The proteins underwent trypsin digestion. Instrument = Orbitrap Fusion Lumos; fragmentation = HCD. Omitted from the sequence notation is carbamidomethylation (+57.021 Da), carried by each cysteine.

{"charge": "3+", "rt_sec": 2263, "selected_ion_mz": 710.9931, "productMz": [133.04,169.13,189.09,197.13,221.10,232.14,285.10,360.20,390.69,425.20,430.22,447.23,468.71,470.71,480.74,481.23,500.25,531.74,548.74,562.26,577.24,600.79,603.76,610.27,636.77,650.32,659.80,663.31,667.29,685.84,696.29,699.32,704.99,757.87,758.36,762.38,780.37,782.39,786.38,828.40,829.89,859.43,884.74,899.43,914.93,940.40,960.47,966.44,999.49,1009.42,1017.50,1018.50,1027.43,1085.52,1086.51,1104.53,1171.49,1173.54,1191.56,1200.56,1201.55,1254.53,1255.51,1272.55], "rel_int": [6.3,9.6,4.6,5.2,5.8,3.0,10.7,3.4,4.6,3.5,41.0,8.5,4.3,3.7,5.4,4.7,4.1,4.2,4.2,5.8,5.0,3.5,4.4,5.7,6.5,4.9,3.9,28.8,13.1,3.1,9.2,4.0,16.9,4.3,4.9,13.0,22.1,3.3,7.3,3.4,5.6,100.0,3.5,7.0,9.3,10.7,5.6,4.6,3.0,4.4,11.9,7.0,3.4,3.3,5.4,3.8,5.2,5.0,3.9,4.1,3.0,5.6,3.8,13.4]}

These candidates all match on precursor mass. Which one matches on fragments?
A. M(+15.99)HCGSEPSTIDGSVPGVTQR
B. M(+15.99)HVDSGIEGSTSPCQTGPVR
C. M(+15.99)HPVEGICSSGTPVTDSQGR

The answer is C, M(+15.99)HPVEGICSSGTPVTDSQGR.

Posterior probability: 0.99
Assigned peaks: 232.14 y2, 360.20 y3, 447.23 y4, 562.26 y5, 663.31 y6, 762.38 y7, 859.43 y8, 430.22 y8^2+, 960.47 y9, 480.74 y9^2+, 1017.50 y10, 1104.53 y11, 1191.56 y12, 285.10 b2, 481.23 b4, 610.27 b5, 667.29 b6, 780.37 b7, 390.69 b7^2+, 940.40 b8, 470.71 b8^2+, 1027.43 b9, 1171.49 b11, 1272.55 b12, 636.77 b12^2+, 999.49 y10-18, 500.25 y10-18^2+, 1086.51 y11-18, 1173.54 y12-18, 914.93 y18-18^2+, 221.10 b2-64, 1009.42 b9-18, 548.74 b10-18^2+, 577.24 b11-18^2+, 1254.53 b12-18, 704.99 parent-18^3+, 169.13 int(PV-28), 197.13 int(PV), 133.04 immonium C(cam)